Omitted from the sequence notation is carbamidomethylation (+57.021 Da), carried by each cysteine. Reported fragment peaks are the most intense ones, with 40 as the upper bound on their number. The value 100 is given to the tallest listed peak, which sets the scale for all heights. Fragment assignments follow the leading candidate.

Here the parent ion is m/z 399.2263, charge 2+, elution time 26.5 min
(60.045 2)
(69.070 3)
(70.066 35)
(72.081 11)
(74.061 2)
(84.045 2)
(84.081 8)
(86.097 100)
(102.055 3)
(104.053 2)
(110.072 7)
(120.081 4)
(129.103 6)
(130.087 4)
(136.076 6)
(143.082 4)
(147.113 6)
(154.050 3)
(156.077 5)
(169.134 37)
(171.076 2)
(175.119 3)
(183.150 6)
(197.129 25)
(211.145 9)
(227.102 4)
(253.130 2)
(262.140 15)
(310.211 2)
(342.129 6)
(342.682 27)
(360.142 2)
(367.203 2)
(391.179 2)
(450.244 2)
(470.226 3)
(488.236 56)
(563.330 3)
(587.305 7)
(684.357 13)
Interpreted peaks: y1+ = 147.113, y2+ = 262.140, y3+ = 391.179, y4+ = 488.236, y5+ = 587.305, y6+ = 684.357, y6++ = 342.682, b2+ = 211.145, b3+ = 310.211, y1-H2O+ = 129.103, y1-NH3+ = 130.087, y4-H2O+ = 470.226, a2+ = 183.150, internal-PV-CO = 169.134, internal-PV = 197.129, internal-PE = 227.102, internal-PED = 342.129, imm(P) = 70.066, imm(V) = 72.081, imm(E-H2O) = 84.045, imm(K-NH3) = 84.081, imm(L/I) = 86.097, imm(E) = 102.055
Putative IDs:
1) IPVPEDK (confidence 0.99)
Modified residues: none
Error: +6.2 ppm
Backbone bonds with an ion: 6 of 6
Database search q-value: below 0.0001
Observed mass: 796.438 Da
Residues whose order the peaks leave open: none

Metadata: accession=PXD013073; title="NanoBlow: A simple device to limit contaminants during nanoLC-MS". The sample analysed here came from Mus musculus. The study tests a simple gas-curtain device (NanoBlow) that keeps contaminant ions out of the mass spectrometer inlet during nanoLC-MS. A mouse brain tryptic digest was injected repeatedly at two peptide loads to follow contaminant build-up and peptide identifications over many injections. Digestion of the proteins employed trypsin. Spectra were acquired by HCD fragmentation; the instrument was Q Exactive.